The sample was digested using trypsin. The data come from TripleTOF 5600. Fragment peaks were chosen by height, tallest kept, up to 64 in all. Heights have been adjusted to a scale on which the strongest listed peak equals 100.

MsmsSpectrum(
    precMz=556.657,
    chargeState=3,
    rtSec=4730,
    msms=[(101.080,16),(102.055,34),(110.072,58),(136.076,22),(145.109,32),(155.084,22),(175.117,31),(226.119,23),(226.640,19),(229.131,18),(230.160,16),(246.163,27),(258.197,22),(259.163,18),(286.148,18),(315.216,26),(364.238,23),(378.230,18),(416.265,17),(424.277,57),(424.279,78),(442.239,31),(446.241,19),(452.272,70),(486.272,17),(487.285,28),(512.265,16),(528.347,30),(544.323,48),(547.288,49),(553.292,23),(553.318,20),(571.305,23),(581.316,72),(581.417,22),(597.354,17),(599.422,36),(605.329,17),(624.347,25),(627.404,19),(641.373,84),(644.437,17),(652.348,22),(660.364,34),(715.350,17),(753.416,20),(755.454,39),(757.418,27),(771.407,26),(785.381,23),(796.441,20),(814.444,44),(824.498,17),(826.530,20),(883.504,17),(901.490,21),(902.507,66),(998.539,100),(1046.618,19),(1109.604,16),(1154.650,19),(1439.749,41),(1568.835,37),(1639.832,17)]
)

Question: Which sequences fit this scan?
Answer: {"[iTRAQ4plex]-RLNVQVGPLTAEAR": 0.99}

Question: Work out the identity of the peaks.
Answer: 102.055 immonium E | 145.109 whole tag | 175.117 y1 | 229.131 y2-17 | 378.230 b5^2 | 446.241 y4 | 528.347 b3 | 547.288 y5 | 627.404 b4 | 660.364 y6 | 755.454 b5 | 757.418 y7 | 796.441 y8-18 | 814.444 y8

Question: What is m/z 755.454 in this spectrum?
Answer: The peak at m/z 755.454 is assigned to b5, which represents the first 5 residues (RLNVQ), charge 1+.

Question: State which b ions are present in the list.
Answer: b3, b4 and b5.

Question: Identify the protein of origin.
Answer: Probable periplasmic serine endoprotease DegP-like (A4H96_10515, A0A179BE15), residues 405 to 418; it is shared, with other genes numbering 1.